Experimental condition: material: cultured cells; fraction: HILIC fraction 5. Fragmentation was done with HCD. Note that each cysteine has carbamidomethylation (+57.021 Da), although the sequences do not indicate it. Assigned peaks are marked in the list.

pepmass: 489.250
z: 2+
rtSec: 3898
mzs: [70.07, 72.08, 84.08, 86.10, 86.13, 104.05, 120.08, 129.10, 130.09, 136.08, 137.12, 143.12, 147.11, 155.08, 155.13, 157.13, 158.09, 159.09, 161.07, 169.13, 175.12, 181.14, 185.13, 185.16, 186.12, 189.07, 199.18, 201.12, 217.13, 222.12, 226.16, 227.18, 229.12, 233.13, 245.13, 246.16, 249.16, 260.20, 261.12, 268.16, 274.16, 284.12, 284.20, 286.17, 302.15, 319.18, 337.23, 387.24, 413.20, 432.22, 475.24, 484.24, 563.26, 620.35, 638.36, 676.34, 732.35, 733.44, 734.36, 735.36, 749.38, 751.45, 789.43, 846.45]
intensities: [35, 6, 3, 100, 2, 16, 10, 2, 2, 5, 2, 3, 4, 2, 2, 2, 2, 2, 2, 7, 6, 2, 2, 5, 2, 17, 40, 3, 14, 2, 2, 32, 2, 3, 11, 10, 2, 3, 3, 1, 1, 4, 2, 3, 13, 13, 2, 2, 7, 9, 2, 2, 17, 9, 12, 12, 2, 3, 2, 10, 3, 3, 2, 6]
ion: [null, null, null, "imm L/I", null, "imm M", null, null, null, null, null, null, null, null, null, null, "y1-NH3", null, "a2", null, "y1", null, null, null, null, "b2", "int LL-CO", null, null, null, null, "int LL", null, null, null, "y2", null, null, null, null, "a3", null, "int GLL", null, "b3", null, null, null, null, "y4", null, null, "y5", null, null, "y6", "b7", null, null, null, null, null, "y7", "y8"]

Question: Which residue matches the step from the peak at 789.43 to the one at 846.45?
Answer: Here the gap is 57.02, a match for glycine (G) with its residue mass of 57.02.

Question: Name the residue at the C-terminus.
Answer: The residue is arginine (R).

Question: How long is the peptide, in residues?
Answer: 9 residues long.

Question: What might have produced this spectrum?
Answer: MGLLMGEAR
Certainty: 0.99

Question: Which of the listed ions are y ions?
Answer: y1, y2, y4, y5, y6, y7 and y8.

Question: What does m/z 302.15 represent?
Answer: m/z 302.15 represents b3, namely the first 3 residues (MGL), charge 1+.

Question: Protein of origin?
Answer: Glutamine--tRNA ligase (QARS1, P47897), residues 146 to 154.

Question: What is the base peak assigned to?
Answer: It is imm L/I at m/z 86.10: the immonium ion of leucine or isoleucine.